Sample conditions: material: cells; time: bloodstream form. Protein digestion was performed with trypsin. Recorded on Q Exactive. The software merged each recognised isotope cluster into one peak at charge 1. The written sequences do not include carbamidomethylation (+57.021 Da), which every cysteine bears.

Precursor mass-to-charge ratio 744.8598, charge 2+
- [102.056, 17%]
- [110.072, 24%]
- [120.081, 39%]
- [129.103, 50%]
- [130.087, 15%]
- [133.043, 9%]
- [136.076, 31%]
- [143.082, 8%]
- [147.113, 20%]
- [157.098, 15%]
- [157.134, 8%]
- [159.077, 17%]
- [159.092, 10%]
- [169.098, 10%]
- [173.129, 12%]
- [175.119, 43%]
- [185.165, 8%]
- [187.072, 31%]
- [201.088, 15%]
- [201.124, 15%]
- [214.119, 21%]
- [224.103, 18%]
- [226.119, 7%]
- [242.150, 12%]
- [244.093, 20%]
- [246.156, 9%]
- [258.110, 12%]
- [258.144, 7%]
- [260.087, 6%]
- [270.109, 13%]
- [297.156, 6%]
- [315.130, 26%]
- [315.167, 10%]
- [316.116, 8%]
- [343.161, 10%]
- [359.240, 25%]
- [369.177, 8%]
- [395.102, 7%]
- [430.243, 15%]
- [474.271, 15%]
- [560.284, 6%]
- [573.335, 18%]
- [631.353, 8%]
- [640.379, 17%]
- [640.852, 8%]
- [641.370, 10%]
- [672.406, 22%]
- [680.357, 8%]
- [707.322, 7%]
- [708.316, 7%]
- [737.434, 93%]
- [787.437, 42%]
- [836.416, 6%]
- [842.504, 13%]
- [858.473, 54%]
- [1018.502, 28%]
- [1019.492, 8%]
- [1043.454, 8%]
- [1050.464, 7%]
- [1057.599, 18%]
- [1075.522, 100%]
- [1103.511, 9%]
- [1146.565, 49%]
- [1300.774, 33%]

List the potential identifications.
VGGEAGCADVVDLAR
Estimated confidence: 0.99

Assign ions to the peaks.
immonium E 102.056, a2+ 129.103, immonium C(cam) 133.043, b2+ 157.098, int(GE-CO) 159.077, y1+ 175.119, int(GE) 187.072, int(EA) 201.088, b3+ 214.119, int(GGE) 244.093, y2+ 246.156, int(GEA) 258.110, int(GGEA) 315.130, a4+ 315.167, b4+ 343.161, y3+ 359.240, y4+ 474.271, y5+ 573.335, y6+ 672.406, y7+ 787.437, y8+ 858.473, y9+ 1018.502, y10+ 1075.522, y11+ 1146.565

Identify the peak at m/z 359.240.
For m/z 359.240, the assignment is y3+: the last 3 residues (LAR), charge 1+.